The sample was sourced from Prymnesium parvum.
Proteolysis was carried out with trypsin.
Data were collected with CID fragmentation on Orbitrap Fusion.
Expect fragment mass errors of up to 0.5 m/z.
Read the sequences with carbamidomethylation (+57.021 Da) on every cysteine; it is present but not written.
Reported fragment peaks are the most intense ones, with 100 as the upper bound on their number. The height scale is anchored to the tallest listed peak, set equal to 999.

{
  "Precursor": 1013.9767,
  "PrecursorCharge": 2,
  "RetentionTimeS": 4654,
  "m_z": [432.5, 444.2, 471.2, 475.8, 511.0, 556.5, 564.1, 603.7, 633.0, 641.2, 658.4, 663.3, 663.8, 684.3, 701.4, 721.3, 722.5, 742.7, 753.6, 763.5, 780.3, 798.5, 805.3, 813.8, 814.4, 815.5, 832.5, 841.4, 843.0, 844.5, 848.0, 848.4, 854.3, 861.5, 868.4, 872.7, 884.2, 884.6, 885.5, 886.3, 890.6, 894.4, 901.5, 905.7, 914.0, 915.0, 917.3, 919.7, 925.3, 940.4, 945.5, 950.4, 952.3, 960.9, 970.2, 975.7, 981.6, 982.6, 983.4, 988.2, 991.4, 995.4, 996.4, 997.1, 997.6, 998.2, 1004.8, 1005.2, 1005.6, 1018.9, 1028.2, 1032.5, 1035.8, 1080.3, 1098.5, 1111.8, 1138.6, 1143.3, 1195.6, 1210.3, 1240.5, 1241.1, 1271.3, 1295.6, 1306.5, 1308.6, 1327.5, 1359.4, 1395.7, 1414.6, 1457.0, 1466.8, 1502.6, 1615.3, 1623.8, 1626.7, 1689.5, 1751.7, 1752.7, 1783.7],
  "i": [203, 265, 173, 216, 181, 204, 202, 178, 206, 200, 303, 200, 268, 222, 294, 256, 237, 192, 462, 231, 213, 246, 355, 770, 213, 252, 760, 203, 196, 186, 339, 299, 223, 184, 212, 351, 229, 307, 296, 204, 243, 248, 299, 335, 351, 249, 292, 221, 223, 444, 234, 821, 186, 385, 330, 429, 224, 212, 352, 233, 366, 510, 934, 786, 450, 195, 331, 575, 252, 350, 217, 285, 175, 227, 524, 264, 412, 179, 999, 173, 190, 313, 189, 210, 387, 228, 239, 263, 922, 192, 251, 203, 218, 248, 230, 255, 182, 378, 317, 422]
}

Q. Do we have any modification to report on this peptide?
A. No reportable modification.

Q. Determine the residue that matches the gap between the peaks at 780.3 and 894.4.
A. A residue mass of 114.0, that of asparagine (N), matches the observed gap of 114.1.

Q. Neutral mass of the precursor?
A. 2025.939 Da [(m/z − 1.00728) × 2].

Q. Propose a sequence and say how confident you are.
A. FKDQIAESLTNMSSACPK
Estimated confidence: 99%

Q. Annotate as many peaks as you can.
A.
| m/z | ion |
|---|---|
| 780.3 | y7 |
| 894.4 | y8 +N |
| 995.4 | y9 +T |
| 1195.6 | y11 +SL |
| 1395.7 | y13 +AE |
| 1751.7 | y16 +DQI |
| 940.4 | y17^2+ +K |
| 832.5 | b7 |
| 919.7 | b8 +S |
| 1032.5 | b9 +L |
| 1623.8 | b15 |
| 1783.7 | b16 +C |
| 814.4 | b7-H2O |
| 815.5 | b7-NH3 |
| 901.5 | b8-H2O |
| 1005.2 | parent-H2O^2+ |
| 1752.7 | y16 iso1 |

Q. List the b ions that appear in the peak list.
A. b7, b8, b9, b15 and b16.